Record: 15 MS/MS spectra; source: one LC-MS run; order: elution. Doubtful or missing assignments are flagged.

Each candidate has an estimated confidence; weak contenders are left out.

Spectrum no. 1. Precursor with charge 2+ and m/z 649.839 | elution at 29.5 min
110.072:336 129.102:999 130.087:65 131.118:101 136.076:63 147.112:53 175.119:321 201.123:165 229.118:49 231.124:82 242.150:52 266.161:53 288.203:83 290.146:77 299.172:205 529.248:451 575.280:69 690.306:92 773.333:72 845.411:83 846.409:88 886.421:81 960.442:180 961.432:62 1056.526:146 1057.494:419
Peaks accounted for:
ion	m/z
y1	175.119
y2	290.146
y10 2+	529.248
y5	575.280
y6	690.306
y9	960.442
y10	1057.494
Peptide matches:
#1 KIPNGVN[Deamidated]GVEDR: 0.85
#2 KIPN[Deamidated]GVNGVEDR: 0.15

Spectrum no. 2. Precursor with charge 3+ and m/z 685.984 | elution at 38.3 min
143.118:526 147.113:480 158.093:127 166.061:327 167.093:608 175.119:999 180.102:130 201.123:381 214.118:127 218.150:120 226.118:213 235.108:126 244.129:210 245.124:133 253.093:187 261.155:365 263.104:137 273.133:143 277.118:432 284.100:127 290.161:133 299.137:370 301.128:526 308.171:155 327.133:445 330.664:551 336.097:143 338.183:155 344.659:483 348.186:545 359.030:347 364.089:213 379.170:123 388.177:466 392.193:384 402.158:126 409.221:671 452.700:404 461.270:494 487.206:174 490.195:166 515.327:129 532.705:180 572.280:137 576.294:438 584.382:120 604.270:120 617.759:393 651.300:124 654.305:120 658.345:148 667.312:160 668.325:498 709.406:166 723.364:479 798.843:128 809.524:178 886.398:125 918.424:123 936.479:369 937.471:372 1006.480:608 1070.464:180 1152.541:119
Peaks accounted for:
ion	m/z
a2	143.118
y1	147.113
int GGV	214.118
y2-NH3	244.129
y2	261.155
b3-H2O	290.161
b3	308.171
b6 2+	344.659
y3	348.186
b7-H2O 2+	379.170
b7 2+	388.177
b8 2+	452.700
y4	461.270
b9-H2O 2+	487.206
y5	576.294
b12 2+	617.759
y6	723.364
y9	936.479
y11	1152.541
Peptide matches:
#1 GIHGEH[Carbamidomethyl]SESEGGVFDLSNK: 0.65
#2 GIHGE[Carbamidomethyl]HSESEGGVFDLSNK: 0.05
#3 something unlisted: 0.30

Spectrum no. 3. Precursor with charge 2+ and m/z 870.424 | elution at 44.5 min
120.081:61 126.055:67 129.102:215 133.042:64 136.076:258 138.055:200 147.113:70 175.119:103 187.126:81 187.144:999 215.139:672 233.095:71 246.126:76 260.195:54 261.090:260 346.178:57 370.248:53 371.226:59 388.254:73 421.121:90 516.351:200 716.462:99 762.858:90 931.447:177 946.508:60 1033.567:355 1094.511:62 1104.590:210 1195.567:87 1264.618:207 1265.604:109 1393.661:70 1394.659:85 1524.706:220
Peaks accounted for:
ion	m/z
y1-H2O	129.102
Imm-C(cam)	133.042
y1	147.113
a2	187.144
b2	215.139
int ME-CO	233.095
y2	260.195
int ME	261.090
b3	346.178
y3-NH3	371.226
y3	388.254
int MEC[Carbamidomethyl]	421.121
y4	516.351
y6	716.462
y13 2+	762.858
y8	946.508
y9	1033.567
y10	1104.590
y11	1264.618
y12	1393.661
y12 isotope	1394.659
y13	1524.706
Peptide matches:
#1 TIMEC[Carbamidomethyl]ASDDSIKQIK as its M+1 isotope: 0.99

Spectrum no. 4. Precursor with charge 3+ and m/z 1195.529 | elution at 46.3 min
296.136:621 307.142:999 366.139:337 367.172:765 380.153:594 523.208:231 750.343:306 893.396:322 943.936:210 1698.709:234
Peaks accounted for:
ion	m/z
b3	296.136
y2	307.142
b4	367.172
y6	750.343
b17 2+	893.396
Peptide matches:
#1 THGAPQDEERHAGDLGNVTATAETC[Carbamidomethyl]DVNITDC[Carbamidomethyl]K as its M+2 isotope: 0.50
#2 THGAPQDEERHAGDLGN[Deamidated]VTATAETC[Carbamidomethyl]DVNITDC[Carbamidomethyl]K as its M+1 isotope: 0.05
#3 something unlisted: 0.45

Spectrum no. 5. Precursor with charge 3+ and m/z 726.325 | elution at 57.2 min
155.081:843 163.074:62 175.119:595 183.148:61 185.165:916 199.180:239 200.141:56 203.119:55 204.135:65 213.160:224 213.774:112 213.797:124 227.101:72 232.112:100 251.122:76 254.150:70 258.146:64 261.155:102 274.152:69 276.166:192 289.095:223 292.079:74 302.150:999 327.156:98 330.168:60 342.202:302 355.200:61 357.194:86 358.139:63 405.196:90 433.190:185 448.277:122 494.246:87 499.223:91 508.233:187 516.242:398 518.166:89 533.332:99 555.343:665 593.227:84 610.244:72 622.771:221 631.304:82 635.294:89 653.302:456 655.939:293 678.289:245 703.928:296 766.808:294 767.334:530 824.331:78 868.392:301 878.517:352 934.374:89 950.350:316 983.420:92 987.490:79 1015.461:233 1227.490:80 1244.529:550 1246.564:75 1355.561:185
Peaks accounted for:
ion	m/z
int PG	155.081
a2	185.165
y2	204.135
b2	213.160
y3	261.155
int C[Carbamidomethyl]Q	289.095
int MC[Carbamidomethyl]	292.079
int PGF	302.150
y7 2+	327.156
int QGGD	358.139
int PGFM	433.190
y6-NH3	499.223
y10 2+	508.233
y6	516.242
y13 2+	622.771
y7-H2O	635.294
y7	653.302
y14-NH3 2+	678.289
y15 2+	766.808
y8	767.334
y9	868.392
y18 2+	934.374
y10	1015.461
y13-NH3	1227.490
y13	1244.529
y14-NH3	1355.561
Peptide matches:
#1 VIPGFMC[Carbamidomethyl]QGGDFTNHN[Ammonia-loss]GTGGK: 0.70
#2 something unlisted: 0.30

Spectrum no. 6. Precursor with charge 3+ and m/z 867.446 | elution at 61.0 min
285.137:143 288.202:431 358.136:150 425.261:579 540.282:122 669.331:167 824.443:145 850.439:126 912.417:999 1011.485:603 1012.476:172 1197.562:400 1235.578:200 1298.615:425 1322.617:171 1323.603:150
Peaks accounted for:
ion	m/z
int FH	285.137
y2	288.202
y3	425.261
y4	540.282
y5	669.331
y7	912.417
y8	1011.485
y9	1197.562
y10	1298.615
Peptide matches:
#1 GIFHNKDKTFLTWVNEEDHLR as its M+1 isotope: 0.85
#2 something unlisted: 0.15

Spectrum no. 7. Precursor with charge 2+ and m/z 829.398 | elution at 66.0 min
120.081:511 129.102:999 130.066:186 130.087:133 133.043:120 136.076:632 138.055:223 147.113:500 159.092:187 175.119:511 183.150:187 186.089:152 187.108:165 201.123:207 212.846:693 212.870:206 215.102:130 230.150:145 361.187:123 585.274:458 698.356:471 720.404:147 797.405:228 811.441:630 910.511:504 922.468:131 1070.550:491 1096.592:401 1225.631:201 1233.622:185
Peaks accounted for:
ion	m/z
Imm-C(cam)	133.043
Imm-W	159.092
y1	175.119
a2	187.108
b2	215.102
y5	585.274
y6	698.356
y7	811.441
y8	910.511
y9	1096.592
y10	1225.631
Peptide matches:
#1 DVGC[Carbamidomethyl]EWVILGHSER as its M+1 isotope: 0.99

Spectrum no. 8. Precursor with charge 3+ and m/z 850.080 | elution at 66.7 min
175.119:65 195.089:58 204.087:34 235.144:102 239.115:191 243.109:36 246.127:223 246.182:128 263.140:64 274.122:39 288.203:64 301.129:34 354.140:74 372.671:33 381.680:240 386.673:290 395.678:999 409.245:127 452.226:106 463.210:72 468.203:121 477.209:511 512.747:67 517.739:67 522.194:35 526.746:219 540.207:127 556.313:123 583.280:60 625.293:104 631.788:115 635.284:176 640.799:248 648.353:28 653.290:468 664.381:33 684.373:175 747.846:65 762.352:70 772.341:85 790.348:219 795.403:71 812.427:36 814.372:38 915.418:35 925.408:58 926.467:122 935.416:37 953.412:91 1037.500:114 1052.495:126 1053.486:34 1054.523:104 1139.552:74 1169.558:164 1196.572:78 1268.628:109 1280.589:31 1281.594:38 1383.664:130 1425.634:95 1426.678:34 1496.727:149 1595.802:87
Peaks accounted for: none made
Peptide matches: no reliable match

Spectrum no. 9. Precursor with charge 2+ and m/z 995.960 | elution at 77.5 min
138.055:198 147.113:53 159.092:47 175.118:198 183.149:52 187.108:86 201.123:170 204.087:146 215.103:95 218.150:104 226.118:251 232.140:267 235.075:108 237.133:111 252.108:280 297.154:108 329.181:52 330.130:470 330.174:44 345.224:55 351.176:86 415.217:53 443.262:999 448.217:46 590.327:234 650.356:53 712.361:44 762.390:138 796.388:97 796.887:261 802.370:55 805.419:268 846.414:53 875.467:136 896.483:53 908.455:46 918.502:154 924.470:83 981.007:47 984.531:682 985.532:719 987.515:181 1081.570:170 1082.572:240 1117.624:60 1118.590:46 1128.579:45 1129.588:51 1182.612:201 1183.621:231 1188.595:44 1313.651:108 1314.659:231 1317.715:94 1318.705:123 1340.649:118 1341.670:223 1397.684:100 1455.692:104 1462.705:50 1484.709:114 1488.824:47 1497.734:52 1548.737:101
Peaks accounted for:
ion	m/z
y1	147.113
a2	187.108
y2-NH3	201.123
b2	215.103
y2	218.150
int PQA	297.154
y3-NH3	329.181
b3	330.130
y4	443.262
y5	590.327
y7	805.419
y8	918.502
y9	1081.570
y9 isotope	1082.572
y10	1182.612
y10 isotope	1183.621
y11	1313.651
y11 isotope	1314.659
Peptide matches:
#1 VDDLSM[Oxidation]MTYLSQFPQAK as its M+1 isotope: 0.60
#2 something unlisted: 0.40

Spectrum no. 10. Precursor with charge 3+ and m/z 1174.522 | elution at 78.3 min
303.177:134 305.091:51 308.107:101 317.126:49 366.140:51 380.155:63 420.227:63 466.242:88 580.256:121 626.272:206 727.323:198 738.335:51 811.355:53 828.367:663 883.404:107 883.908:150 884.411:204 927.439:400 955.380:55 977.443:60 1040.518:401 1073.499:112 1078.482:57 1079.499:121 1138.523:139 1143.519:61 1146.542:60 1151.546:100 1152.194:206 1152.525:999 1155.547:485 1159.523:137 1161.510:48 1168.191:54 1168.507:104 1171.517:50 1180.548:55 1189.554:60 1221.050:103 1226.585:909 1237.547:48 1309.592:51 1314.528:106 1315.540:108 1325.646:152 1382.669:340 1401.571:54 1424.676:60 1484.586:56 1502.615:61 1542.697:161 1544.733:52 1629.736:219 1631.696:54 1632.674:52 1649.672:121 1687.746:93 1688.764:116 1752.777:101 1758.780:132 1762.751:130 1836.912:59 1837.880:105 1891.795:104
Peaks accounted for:
ion	m/z
y3	303.177
int SC[Carbamidomethyl]G	305.091
b2	308.107
int C[Carbamidomethyl]GV	317.126
y4	466.242
y5	626.272
y6	727.323
y7	828.367
y8	927.439
b7	955.380
y9	1040.518
y10-NH3	1138.523
y10	1155.547
y21-NH3 2+	1159.523
p-NH3 3+	1168.507
y11	1226.585
b11	1314.528
b11 isotope	1315.540
y12	1325.646
y13	1382.669
b13-H2O	1484.586
b13	1502.615
y14	1542.697
y15	1629.736
b14	1649.672
y16	1758.780
b15	1762.751
b16	1891.795
Peptide matches:
#1 FC[Carbamidomethyl]EAFYHGSSQSTFLESC[Carbamidomethyl]GVADLVTTC[Carbamidomethyl]YAGR as its M+1 isotope: 0.99

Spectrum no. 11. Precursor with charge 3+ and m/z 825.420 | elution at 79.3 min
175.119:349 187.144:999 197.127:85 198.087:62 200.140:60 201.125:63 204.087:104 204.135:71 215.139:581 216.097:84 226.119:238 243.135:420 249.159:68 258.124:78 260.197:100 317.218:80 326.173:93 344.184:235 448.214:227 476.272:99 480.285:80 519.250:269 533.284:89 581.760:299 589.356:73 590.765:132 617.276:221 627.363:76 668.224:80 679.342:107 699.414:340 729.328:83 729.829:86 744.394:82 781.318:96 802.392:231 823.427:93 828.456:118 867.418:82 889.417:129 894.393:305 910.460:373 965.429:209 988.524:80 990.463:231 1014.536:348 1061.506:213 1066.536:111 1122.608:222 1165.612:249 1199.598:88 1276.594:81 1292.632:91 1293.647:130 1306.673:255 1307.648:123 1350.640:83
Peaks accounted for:
ion	m/z
y2	204.135
y3	317.218
y4	480.285
b11-H2O 2+	581.760
b11 2+	590.765
b12-H2O 2+	617.276
b6	668.224
b7	781.318
y8	823.427
b8	894.393
y9	910.460
b9	965.429
y11	1122.608
b13	1350.640
Peptide matches:
#1 DDNHGEILANTAVVISNTGAYLGK as its M+2 isotope: 0.90

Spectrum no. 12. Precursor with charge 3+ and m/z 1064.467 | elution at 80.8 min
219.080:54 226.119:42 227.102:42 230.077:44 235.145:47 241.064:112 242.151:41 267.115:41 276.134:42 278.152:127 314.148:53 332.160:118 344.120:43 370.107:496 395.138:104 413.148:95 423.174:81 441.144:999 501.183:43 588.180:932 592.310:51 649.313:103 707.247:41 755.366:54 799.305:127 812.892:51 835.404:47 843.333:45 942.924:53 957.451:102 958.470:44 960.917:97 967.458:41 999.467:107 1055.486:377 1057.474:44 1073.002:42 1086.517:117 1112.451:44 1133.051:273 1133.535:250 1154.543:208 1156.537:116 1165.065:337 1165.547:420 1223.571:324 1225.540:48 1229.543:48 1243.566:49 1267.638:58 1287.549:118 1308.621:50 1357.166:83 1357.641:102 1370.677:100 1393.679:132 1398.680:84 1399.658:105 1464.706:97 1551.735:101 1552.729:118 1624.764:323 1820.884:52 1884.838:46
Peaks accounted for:
ion	m/z
b2	241.064
int AGI	242.151
y2	278.152
int PSF-H2O	314.148
int PSF	332.160
b3	370.107
b5	588.180
y5	592.310
y6	755.366
y17 2+	942.924
y18 2+	999.467
y19 2+	1073.002
y9	1086.517
y21-NH3 2+	1156.537
y10	1223.571
y12	1393.679
y13	1464.706
y14	1551.735
y14 isotope	1552.729
y17	1884.838
Peptide matches:
#1 C[Pyro-carbamidomethyl]PESMFQPSFLGM[Oxidation]ESAGIHETTYNSIMK: 0.75
#2 something unlisted: 0.25

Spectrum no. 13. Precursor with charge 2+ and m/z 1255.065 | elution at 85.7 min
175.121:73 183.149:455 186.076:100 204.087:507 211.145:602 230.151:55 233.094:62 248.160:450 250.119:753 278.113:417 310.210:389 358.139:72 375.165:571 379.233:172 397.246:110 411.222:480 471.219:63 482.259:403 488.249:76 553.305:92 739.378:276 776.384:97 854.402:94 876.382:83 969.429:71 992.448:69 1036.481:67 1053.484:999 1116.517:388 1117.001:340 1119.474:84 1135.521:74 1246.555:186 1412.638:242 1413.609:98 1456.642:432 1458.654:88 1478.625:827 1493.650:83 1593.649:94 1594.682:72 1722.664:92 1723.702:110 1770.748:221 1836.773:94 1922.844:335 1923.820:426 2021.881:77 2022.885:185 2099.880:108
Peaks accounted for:
ion	m/z
int PI-CO	183.149
int PI	211.145
y2-H2O	230.151
y2	248.160
a2	250.119
b2	278.113
int PIV	310.210
b3-NH3	358.139
b3	375.165
int PIVS	397.246
y3	411.222
b4-NH3	471.219
y4	482.259
b4	488.249
y5	553.305
y6	739.378
y7	854.402
y8	969.429
b9	1053.484
y19 2+	1116.517
p-NH3 2+	1246.555
b12	1412.638
y12	1456.642
y13	1593.649
y14	1722.664
b15	1770.748
y17	2021.881
Peptide matches:
#1 NYPIVSIEDPFDQDDWAAYTK plus a sodium ion in place of a proton (+21.982 Da), site not determined: 0.90

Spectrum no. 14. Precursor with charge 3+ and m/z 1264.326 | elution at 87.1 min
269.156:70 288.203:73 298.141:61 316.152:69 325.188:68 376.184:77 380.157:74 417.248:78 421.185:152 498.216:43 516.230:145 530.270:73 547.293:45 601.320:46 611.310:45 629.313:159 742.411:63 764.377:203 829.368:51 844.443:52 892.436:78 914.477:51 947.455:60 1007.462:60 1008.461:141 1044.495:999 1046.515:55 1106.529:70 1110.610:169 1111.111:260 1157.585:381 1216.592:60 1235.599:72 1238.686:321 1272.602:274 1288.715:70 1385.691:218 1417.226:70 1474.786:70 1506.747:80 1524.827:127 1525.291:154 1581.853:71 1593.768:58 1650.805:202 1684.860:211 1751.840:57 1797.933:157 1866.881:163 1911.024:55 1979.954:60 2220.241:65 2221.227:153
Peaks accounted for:
ion	m/z
y2	288.203
int LDS-H2O	298.141
int LDS	316.152
y3	417.248
b5-H2O	498.216
b5	516.230
a6	601.320
b6-H2O	611.310
b6	629.313
b7	742.411
y9	947.455
y10	1044.495
y21 2+	1110.610
y21 2+ isotope	1111.111
y11	1157.585
y24 2+	1238.686
y12	1272.602
y13	1385.691
y27 2+	1417.226
y28 2+	1474.786
y29 2+	1525.291
y30 2+	1581.853
b16-H2O	1650.805
y16	1684.860
y17	1797.933
y18	1911.024
y21	2220.241
y21 isotope	2221.227
Peptide matches:
#1 AELDSLLTDEQ[Deamidated]VANAPVLILGNKIDIPGAASEDEIR: 0.35
#2 AELDSLLTDEQVAN[Deamidated]APVLILGNKIDIPGAASEDEIR: 0.30
#3 something unlisted: 0.35

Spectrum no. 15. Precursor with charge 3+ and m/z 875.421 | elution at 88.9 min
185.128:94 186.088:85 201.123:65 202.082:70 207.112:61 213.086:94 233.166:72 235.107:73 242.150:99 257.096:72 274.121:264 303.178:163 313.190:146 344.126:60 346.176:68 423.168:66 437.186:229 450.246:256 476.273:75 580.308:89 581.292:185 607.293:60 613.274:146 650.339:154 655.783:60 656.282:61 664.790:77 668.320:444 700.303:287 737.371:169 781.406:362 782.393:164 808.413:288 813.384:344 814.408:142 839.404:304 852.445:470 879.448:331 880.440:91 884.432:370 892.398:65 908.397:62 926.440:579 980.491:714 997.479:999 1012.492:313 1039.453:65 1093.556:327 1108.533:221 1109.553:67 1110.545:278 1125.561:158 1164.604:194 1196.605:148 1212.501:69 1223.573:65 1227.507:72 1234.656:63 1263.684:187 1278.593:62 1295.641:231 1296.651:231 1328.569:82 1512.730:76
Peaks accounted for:
ion	m/z
b2	274.121
b3	437.186
y4	476.273
b5	607.293
y6	650.339
y7	737.371
y8	808.413
b13-H2O 2+	813.384
y9	879.448
y10	980.491
y14	1512.730
Peptide matches:
#1 LC[Carbamidomethyl]YVALDFEQEM[Oxidation]KTAASSSSLEK as its M+1 isotope: 0.90

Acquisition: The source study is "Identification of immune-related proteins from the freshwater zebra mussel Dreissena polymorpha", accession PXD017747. Organism: Dreissena polymorpha. Proteolytic enzyme: trypsin. Acquisition was done on Q Exactive HF.